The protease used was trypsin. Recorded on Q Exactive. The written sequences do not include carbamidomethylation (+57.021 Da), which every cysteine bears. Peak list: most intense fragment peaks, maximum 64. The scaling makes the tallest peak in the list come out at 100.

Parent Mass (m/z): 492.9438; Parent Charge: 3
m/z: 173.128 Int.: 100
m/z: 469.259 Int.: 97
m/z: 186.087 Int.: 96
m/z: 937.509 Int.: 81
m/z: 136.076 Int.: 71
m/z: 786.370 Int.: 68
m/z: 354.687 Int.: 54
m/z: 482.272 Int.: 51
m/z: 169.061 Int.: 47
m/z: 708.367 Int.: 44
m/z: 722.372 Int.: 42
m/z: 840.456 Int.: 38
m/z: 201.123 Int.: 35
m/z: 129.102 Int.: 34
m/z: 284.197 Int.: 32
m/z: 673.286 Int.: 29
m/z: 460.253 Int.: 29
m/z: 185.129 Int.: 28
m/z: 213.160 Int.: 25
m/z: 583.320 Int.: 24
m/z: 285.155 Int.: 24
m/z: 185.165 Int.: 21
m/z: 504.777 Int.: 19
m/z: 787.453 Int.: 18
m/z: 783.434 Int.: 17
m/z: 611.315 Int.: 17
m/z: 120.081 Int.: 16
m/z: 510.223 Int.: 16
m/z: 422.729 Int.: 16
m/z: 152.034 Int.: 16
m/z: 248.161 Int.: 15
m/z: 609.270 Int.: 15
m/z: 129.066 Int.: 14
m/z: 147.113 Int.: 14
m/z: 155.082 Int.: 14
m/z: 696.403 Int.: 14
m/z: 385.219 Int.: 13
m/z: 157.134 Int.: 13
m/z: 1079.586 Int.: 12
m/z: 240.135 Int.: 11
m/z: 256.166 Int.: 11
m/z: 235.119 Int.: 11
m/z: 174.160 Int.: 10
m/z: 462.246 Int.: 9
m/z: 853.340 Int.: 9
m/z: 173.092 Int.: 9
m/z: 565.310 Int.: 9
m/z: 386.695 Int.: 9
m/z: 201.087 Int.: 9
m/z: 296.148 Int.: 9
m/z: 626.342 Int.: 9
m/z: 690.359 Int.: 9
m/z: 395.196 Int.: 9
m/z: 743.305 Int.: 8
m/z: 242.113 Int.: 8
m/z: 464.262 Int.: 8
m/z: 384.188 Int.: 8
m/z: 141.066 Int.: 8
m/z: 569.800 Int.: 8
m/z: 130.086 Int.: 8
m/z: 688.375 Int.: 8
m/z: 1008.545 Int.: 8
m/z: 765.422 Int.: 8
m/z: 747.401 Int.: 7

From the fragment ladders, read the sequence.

The precursor at m/z 492.9438 with charge 3+ has a neutral mass of 1475.810 Da.

In the y series, reading runs from the C-terminus and begins at water plus a proton (19.018):
y1 147.113: +128.095 = K
y2 248.161: +101.048 = T
y3 385.219: +137.058 = H
y4 482.272: +97.053 = P
y5 583.320: +101.048 = T
y6 696.403: +113.083 = L/I
y7 783.434: +87.031 = S
y8 840.456: +57.022 = G
y9 937.509: +97.053 = P
y10 1008.545: +71.036 = A
y11 1079.586: +71.041 = A
Remaining mass between the last y ion and MH+: 397.23 = an unresolved gap

In the b series, reading runs from the N-terminus and begins at a proton (1.007):
b2 186.087: +185.080 = a gap (could be A + N, or G + Q, in either order)
b3 285.155: +99.068 = V

The complement of y 1079.586 lies 113.08 from b 285.155: L/I

That gives [185.080]VLAAPGSLTPHTK; these steps do not settle the rest. L = Leu or Ile.

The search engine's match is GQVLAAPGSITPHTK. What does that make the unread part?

185.080: GQ, 185.080 by calculation
Its calculated mass is 1475.810 Da, and the precursor gives 1475.810.

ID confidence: secure, 99%
What each peak is: y1 +K at 147.113 | y2 +T at 248.161 | y3 +H at 385.219 | y4 +P at 482.272 | y5 +T at 583.320 | y6 +I at 696.403 | y7 +S at 783.434 | y8 +G at 840.456 | y9 +P at 937.509 | y9(2+) at 469.259 | y10 +A at 1008.545 | y10(2+) at 504.777 | y11 +A at 1079.586 | b2 +GQ at 186.087 | b3 +V at 285.155 | y1-18 at 129.102 | y1-17 at 130.086 | y4-18 at 464.262 | y5-18 at 565.310 | y7-18 at 765.422 | y9-18(2+) at 460.253 | b2-17 at 169.061 | int. PG at 155.082 | int. LA-28 at 157.134 | int. SI-28 at 173.128 | int. LA at 185.129 | int. VL-28 at 185.165 | int. SI at 201.123 | int. VL at 213.160 | int. PH at 235.119 | int. AAP at 240.135 | int. PGS at 242.113 | int. LAA at 256.166 | int. VLA at 284.197